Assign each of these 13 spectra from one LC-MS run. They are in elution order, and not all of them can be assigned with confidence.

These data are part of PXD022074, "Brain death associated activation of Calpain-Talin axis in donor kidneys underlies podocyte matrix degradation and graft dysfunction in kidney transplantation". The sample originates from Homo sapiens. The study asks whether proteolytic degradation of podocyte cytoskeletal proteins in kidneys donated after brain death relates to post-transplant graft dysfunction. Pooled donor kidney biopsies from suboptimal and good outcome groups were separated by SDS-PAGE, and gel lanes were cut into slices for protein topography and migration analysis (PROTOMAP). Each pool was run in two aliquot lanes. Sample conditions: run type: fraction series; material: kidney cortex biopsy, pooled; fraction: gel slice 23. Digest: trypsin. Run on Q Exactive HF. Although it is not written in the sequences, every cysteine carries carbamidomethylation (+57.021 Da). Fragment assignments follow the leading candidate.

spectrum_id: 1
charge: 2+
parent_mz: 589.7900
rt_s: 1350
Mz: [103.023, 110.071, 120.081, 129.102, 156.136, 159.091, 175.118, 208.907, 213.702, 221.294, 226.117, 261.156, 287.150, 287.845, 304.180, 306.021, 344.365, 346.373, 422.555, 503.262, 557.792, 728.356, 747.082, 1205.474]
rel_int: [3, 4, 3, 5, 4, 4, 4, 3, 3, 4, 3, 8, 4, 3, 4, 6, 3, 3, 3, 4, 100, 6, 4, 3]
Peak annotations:
- 175.118: y1
- 503.262: y5
- 728.356: y7
- 304.180: b2
- 287.150: b2-NH3
- 557.792: parent-CH4SO(2+)
- 120.081: F immonium
Best candidate: FRM(+15.99)PQPSSGR
Estimated confidence: fairly confident, 90%
Molecular formula: C49H79N17O15S
Cleavages seen: 4 of 9
Protein: NADH dehydrogenase [ubiquinone] flavoprotein 3, mitochondrial (NDUFV3, P56181)
Residues: 94-103

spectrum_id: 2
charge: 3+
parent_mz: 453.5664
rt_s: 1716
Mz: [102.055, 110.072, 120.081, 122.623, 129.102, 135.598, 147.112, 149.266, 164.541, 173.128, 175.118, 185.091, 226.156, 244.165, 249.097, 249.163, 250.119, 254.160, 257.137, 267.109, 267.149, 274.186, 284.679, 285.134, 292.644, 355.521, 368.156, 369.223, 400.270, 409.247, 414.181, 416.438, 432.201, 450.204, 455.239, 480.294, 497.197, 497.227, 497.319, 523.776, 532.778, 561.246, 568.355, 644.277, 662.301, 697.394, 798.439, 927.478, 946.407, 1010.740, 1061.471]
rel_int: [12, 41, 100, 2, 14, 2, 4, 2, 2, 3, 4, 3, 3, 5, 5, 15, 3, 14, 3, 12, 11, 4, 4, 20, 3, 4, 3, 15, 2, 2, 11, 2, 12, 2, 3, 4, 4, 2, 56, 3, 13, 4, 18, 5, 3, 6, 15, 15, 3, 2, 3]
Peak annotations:
- 147.112: y1
- 244.165: y2
- 400.270: y3
- 497.319: y4
- 249.163: y4(2+)
- 568.355: y5
- 284.679: y5(2+)
- 697.394: y6
- 798.439: y7
- 927.478: y8
- 532.778: y9(2+)
- 355.521: y9(3+)
- 432.201: b3
- 561.246: b4
- 662.301: b5
- 129.102: y1-H2O
- 226.156: y2-H2O
- 480.294: y4-NH3
- 455.239: y8-H2O(2+)
- 523.776: y9-H2O(2+)
- 644.277: b5-H2O
- 267.149: a2
- 249.097: int HE-H2O
- 254.160: int PR
- 257.137: int FH-CO
- 267.109: int HE
- 285.134: int FH
- 368.156: int HET
- 497.197: int HETE
- 102.055: E immonium
- 110.072: H immonium
- 120.081: F immonium
Best candidate: FFHETEAPRPK
Estimated confidence: confident, 99%
Molecular formula: C63H91N17O17
Cleavages seen: 9 of 10
Protein: NADH dehydrogenase [ubiquinone] 1 alpha subcomplex subunit 6 (NDUFA6, P56556)
Residues: 106-116

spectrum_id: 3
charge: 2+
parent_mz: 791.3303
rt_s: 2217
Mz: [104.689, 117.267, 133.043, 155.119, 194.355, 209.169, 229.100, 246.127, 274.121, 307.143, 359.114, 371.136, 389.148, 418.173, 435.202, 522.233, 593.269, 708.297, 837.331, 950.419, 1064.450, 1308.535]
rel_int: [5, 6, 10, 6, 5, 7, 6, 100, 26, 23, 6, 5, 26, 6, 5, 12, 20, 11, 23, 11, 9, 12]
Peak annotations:
- 307.143: y2
- 435.202: y3
- 522.233: y4
- 593.269: y5
- 708.297: y6
- 950.419: y8
- 1308.535: y11
- 274.121: b2
- 389.148: b3
- 418.173: y3-NH3
- 371.136: b3-H2O
- 133.043: a1
- 246.127: a2
Best candidate: CLDENLEDASQCK
Estimated confidence: confident, 99%
Molecular formula: C61H100N18O27S2
Cleavages seen: 8 of 12
Protein: Cytochrome c oxidase assembly factor 6 homolog (COA6, Q5JTJ3)
Residues: 68-80

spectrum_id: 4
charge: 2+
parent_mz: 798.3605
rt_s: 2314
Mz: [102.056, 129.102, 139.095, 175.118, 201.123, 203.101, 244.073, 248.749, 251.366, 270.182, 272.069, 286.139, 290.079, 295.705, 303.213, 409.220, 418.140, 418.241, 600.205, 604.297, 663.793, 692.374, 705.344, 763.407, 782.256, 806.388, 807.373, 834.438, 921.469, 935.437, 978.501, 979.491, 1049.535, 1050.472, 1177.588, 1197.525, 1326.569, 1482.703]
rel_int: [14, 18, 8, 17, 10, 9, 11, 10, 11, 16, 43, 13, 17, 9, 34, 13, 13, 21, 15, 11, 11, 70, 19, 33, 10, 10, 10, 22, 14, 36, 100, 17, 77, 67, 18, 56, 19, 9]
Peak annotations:
- 175.118: y1
- 409.220: y3
- 692.374: y6
- 763.407: y7
- 834.438: y8
- 921.469: y9
- 978.501: y10
- 1049.535: y11
- 1177.588: y12
- 290.079: b2
- 272.069: b2-H2O
- 600.205: b5-H2O
- 102.056: a1
- 418.140: int CEQ
Best candidate: ECEQAGSAAPSVFSR
Estimated confidence: confident, 99%
Molecular formula: C65H102N20O25S
Cleavages seen: 10 of 14
Protein: Musculoskeletal embryonic nuclear protein 1 (MUSTN1, Q8IVN3)
Residues: 46-60
Likely also present: LGVEFDETTADDRK (2+, m/z 798.38): b3 270.182, y2 303.213, y3 418.241, y8 935.437, y9 1050.472, y11 1326.569

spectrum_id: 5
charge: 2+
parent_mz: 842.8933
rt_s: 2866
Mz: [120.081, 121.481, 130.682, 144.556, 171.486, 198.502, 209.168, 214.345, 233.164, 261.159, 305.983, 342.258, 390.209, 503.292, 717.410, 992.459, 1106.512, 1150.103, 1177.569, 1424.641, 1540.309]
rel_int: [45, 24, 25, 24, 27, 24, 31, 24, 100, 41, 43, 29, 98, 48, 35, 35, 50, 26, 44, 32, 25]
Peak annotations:
- 390.209: y3
- 503.292: y4
- 1106.512: y9
- 1177.569: y10
- 1424.641: y12
- 261.159: b2
- 233.164: a2
- 120.081: F immonium
Best candidate: LFSCANCDTILTNR
Estimated confidence: fairly confident, 90%
Molecular formula: C69H113N21O24S2
Cleavages seen: 5 of 13
Protein: Protein yippee-like 5 (YPEL5, P62699)
Residues: 14-27

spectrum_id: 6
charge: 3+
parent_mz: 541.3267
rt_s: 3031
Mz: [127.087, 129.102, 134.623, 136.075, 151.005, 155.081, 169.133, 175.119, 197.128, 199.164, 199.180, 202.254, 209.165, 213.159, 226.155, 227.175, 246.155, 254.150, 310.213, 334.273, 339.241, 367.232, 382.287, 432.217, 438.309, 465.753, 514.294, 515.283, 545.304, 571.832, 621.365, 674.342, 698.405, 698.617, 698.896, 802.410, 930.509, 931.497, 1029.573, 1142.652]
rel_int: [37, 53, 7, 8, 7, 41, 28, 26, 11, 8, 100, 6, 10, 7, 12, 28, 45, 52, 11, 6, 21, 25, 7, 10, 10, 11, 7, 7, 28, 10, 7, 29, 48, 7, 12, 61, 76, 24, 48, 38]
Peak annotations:
- 175.119: y1
- 246.155: y2
- 432.217: y4
- 545.304: y5
- 674.342: y6
- 802.410: y7
- 930.509: y8
- 465.753: y8(2+)
- 1029.573: y9
- 515.283: y9(2+)
- 1142.652: y10
- 571.832: y10(2+)
- 621.365: y11(2+)
- 698.405: y13(2+)
- 227.175: b2
- 209.165: b2-H2O
- 199.180: a2
- 127.087: int GP-CO
- 155.081: int GP
- 169.133: int PV-CO
- 197.128: int PV
- 213.159: int VL
- 254.150: int GPV
- 310.213: int PVL
- 367.232: int LGPV
Best candidate: LLGPVLVKQELGEAR
Estimated confidence: confident, 99%
Molecular formula: C73H128N20O21
Cleavages seen: 11 of 14
Protein: Prefoldin subunit 6 (PFDN6, O15212)
Residues: 59-73

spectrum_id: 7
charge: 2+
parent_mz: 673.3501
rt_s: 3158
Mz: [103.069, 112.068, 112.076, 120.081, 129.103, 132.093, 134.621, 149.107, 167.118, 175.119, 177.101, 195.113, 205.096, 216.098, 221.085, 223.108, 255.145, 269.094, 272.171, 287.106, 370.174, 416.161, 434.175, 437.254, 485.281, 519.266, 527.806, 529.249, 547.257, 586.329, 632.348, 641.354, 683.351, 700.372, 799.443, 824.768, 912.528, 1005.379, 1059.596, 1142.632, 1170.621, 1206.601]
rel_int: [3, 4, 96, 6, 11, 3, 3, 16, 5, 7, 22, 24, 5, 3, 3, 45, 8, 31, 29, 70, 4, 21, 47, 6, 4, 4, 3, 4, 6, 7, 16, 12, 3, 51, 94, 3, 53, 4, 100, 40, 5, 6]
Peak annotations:
- 175.119: y1
- 272.171: y2
- 485.281: y4
- 586.329: y5
- 700.372: y6
- 799.443: y7
- 912.528: y8
- 1059.596: y9
- 287.106: b2
- 434.175: b3
- 547.257: b4
- 255.145: y2-NH3
- 683.351: y6-NH3
- 1142.632: y10-CH4SO
- 223.108: b2-CH4SO
- 269.094: b2-H2O
- 370.174: b3-CH4SO
- 416.161: b3-H2O
- 529.249: b4-H2O
- 112.076: a1
- 519.266: a4
- 641.354: parent-CH4SO(2+)
- 216.098: int NT
- 120.081: F immonium
Best candidate: (+42.01)-PM(+15.99)FIVNTNVPR
Estimated confidence: confident, 99%
Molecular formula: C60H96N16O17S
Cleavages seen: 8 of 10
Protein: Macrophage migration inhibitory factor (MIF, P14174)
Residues: 2-12

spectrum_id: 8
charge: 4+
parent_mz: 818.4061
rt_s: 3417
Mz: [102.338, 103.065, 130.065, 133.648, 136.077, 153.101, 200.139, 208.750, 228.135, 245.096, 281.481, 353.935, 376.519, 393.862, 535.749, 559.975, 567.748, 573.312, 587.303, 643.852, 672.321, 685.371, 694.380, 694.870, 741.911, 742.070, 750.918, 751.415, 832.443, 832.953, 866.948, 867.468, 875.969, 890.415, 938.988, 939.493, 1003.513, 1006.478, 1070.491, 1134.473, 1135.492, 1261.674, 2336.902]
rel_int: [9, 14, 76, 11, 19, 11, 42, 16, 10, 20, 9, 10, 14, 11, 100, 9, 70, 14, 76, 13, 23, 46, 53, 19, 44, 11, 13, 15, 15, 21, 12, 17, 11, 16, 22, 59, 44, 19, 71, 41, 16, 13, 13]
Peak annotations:
- 672.321: y5
- 1134.473: y9
- 567.748: y9(2+)
- 228.135: b2
- 939.493: b9
- 587.303: b11(2+)
- 643.852: b12(2+)
- 694.380: b13(2+)
- 750.918: b14(2+)
- 832.443: b15(2+)
- 875.969: b16(2+)
- 1070.491: y9-CH4SO
- 535.749: y9-CH4SO(2+)
- 685.371: b13-H2O(2+)
- 741.911: b14-H2O(2+)
- 866.948: b16-H2O(2+)
- 867.468: b16-NH3(2+)
- 1003.513: b18-H2O(2+)
- 200.139: a2
- 245.096: int PM(+15.99)
- 136.077: Y immonium
- 751.415: b14(2+) M+1
Best candidate: NIGSNRPLSPHITIYSWSLPM(+15.99)AM(+15.99)SICHR
Estimated confidence: fairly confident, 90%
Molecular formula: C142H224N42O41S3
Cleavages seen: 10 of 27
Protein: Succinate dehydrogenase cytochrome b560 subunit, mitochondrial (SDHC, Q99643)
Residues: 45-72

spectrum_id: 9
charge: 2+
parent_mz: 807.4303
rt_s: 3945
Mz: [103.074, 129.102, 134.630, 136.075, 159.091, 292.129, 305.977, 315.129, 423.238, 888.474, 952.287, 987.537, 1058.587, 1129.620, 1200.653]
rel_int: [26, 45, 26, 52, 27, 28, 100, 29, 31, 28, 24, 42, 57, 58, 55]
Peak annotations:
- 888.474: y8
- 987.537: y9
- 1058.587: y10
- 1129.620: y11
- 1200.653: y12
- 129.102: a2
- 315.129: int GGEA
Best candidate: VGGEAAAAVEELVSGVR
Estimated confidence: fairly confident, 90%
Molecular formula: C68H116N20O25
Cleavages seen: 5 of 16
Protein: CDKN2AIP N-terminal-like protein (CDKN2AIPNL, Q96HQ2)
Residues: 2-18

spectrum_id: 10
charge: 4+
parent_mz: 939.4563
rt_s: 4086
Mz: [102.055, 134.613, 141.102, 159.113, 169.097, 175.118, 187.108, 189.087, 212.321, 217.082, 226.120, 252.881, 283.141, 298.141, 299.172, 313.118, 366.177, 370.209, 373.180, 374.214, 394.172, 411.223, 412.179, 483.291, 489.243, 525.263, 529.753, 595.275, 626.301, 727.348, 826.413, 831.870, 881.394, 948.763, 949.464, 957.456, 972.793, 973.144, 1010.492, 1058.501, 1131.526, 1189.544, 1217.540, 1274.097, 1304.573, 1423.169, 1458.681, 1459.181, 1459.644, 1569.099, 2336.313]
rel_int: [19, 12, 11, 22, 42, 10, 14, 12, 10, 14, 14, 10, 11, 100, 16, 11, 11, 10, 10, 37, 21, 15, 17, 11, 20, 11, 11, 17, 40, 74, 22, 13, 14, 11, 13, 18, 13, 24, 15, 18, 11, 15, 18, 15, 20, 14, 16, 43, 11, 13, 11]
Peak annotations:
- 175.118: y1
- 374.214: y3
- 489.243: y4
- 626.301: y5
- 727.348: y6
- 826.413: y7
- 957.456: y8
- 1058.501: y9
- 529.753: y9(2+)
- 1189.544: y10
- 595.275: y10(2+)
- 1304.573: y11
- 187.108: b2
- 169.097: b2-H2O
- 298.141: b3-H2O
- 412.179: b5-H2O
- 159.113: a2
- 189.087: int SE-CO
- 217.082: int SE
- 226.120: int GPA
- 283.141: int GGPA
- 299.172: int GLQ
- 370.209: int AGLQ
- 411.223: int PAEI
- 102.055: E immonium
Best candidate: VSEGGPAEIAGLQIGDKIMQVNGWDMTMVTHDQAR
Estimated confidence: fairly confident, 90%
Molecular formula: C159H256N46O53S3
Cleavages seen: 11 of 34
Protein: Tax1-binding protein 3 (TAX1BP3, O14907)
Residues: 60-94

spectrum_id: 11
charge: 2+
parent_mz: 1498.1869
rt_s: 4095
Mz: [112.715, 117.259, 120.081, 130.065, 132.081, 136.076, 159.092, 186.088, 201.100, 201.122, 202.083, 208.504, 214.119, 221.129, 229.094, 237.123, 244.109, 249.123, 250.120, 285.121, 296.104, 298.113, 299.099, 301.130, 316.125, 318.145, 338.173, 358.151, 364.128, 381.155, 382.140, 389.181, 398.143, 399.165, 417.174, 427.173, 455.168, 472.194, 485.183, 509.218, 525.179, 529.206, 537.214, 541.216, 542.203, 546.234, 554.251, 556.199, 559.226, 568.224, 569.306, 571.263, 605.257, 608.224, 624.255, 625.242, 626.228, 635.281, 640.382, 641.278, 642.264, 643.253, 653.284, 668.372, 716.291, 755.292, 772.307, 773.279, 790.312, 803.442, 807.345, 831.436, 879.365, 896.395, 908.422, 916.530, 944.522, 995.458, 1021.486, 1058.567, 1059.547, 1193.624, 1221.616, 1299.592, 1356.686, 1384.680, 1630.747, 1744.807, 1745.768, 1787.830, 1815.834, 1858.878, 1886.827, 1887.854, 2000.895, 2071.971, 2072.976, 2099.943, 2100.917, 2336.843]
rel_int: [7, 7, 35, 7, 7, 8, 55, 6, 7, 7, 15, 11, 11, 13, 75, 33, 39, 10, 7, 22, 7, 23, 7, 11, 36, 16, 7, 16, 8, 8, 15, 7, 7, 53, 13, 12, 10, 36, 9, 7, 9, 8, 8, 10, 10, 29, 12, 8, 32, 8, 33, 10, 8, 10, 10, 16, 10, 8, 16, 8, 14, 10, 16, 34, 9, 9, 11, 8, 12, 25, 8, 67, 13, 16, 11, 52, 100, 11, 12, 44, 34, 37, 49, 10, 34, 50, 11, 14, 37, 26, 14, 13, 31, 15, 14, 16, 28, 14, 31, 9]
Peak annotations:
- 237.123: y2
- 338.173: y3
- 653.284: y6
- 896.395: y8
- 995.458: y9
- 201.122: b2
- 569.306: b5
- 668.372: b6
- 831.436: b7
- 944.522: b8
- 1058.567: b9
- 1221.616: b10
- 1384.680: b11
- 1630.747: b13
- 1744.807: b14
- 1815.834: b15
- 908.422: b15(2+)
- 2000.895: b17
- 635.281: y6-H2O
- 879.365: y8-NH3
- 640.382: a6
- 803.442: a7
- 916.530: a8
- 1193.624: a10
- 1356.686: a11
- 1787.830: a15
- 298.113: int NNS-H2O
- 316.125: int NNS
- 358.151: int GWN
- 417.174: int NNST
- 472.194: int GWNN
- 120.081: F immonium
- 136.076: Y immonium
- 159.092: W immonium
Best candidate: ISPDRVYINYYDMNAANVGWNNSTFA
Estimated confidence: confident, 99%
Molecular formula: C134H191N35O42S
Cleavages seen: 16 of 25
Protein: Macrophage migration inhibitory factor (MIF, P14174)
Residues: 90-115

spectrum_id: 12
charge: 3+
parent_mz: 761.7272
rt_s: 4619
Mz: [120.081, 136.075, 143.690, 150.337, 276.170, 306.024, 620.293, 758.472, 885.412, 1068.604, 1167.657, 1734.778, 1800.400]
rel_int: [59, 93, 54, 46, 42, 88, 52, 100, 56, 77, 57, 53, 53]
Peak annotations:
- 758.472: y8
- 1068.604: y10
- 1167.657: y11
- 885.412: b9
- 120.081: F immonium
- 136.075: Y immonium
Best candidate: THNYGIGAAACVYFGIAASLVK
Estimated confidence: tentative, 60%
Lower-ranked matches: something unlisted, tentative, 40%

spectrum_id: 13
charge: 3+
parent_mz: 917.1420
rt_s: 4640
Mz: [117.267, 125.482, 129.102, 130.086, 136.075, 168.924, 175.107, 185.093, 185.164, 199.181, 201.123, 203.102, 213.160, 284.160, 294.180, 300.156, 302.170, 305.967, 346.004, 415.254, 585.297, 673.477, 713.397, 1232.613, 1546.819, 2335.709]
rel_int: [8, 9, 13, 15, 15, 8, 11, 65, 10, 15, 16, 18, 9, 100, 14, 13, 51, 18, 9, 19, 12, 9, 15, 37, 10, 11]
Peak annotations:
- 294.180: y2
- 585.297: y4
- 713.397: y5
- 203.102: b2
- 302.170: b3
- 415.254: b4
- 129.102: y1-H2O
- 130.086: y1-NH3
- 185.093: b2-H2O
- 284.160: b3-H2O
- 175.107: a2
- 185.164: int VL-CO
- 201.123: int TV
- 213.160: int VL
- 300.156: int LAD
- 136.075: Y immonium
Best candidate: TTVLLADINDFNTVNEIYKQYFK
Estimated confidence: fairly confident, 90%
Molecular formula: C127H193N29O39
Cleavages seen: 6 of 22
Protein: 2-iminobutanoate/2-iminopropanoate deaminase (RIDA, P52758)
Residues: 79-101